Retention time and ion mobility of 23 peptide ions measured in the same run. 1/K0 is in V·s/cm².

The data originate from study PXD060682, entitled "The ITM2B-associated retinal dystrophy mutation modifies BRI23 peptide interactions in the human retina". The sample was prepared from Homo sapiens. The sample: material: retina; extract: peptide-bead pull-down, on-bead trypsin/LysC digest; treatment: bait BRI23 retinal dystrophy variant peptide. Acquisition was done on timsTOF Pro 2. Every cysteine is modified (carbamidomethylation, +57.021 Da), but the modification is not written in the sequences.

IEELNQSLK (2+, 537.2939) RT 15.6 min; 1/K0 = 0.894
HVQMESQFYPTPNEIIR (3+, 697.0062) RT 31.0 min; 1/K0 = 0.935
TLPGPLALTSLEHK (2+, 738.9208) RT 34.3 min; 1/K0 = 1.095
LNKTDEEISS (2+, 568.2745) RT 8.2 min; 1/K0 = 0.861
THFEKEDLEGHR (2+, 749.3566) RT 8.3 min; 1/K0 = 1.002
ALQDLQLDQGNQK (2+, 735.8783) RT 19.6 min; 1/K0 = 1.021
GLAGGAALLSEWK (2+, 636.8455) RT 36.3 min; 1/K0 = 1.012
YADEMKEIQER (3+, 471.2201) RT 14.2 min; 1/K0 = 0.794
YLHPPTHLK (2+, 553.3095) RT 11.5 min; 1/K0 = 0.913
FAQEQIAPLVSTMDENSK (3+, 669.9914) RT 33.5 min; 1/K0 = 0.965
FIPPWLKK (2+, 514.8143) RT 30.4 min; 1/K0 = 0.875
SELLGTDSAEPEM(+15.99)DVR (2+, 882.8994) RT 25.7 min; 1/K0 = 1.099
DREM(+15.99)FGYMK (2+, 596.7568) RT 14.9 min; 1/K0 = 0.915
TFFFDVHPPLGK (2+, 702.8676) RT 36.1 min; 1/K0 = 1.011
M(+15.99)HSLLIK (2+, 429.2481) RT 15.6 min; 1/K0 = 0.806
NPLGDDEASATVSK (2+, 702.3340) RT 12.8 min; 1/K0 = 0.983
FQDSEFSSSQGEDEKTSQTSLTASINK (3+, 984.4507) RT 21.6 min; 1/K0 = 1.054
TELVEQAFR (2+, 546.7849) RT 22.8 min; 1/K0 = 0.888
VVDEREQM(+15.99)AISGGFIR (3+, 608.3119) RT 23.2 min; 1/K0 = 0.899
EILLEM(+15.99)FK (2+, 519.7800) RT 39.3 min; 1/K0 = 0.854
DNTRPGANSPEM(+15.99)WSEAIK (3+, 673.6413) RT 27.3 min; 1/K0 = 0.853
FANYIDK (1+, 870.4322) RT 14.9 min; 1/K0 = 1.236
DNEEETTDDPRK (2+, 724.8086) RT 5.3 min; 1/K0 = 0.960